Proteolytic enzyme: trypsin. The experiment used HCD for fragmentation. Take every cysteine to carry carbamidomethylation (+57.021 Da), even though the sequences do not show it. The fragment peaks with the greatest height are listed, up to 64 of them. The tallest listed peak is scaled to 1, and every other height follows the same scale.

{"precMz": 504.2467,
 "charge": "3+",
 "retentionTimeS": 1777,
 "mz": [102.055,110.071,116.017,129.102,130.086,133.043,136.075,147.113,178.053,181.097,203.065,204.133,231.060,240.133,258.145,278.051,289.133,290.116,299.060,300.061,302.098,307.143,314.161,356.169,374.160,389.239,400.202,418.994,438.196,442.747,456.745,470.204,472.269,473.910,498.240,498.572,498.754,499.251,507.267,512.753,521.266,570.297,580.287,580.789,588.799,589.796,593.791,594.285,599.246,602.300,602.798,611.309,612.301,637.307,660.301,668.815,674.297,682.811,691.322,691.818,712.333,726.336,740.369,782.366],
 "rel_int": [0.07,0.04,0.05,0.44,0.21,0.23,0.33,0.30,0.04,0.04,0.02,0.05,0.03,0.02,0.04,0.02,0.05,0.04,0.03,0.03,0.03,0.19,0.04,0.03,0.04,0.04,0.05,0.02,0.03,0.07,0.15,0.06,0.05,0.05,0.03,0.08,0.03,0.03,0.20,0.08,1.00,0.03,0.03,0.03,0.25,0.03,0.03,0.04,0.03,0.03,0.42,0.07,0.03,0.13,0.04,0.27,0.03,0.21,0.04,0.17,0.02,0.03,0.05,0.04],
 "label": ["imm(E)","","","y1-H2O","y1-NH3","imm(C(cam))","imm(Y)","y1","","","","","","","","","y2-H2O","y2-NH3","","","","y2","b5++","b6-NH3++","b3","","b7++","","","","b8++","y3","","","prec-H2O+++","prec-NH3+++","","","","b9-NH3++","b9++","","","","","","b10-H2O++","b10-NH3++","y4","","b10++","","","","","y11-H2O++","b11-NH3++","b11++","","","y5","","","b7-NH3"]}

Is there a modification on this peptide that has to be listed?
None to report.

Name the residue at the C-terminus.
Lysine, i.e. K.

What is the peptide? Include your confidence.
#1 RGCPRTALEYCK, high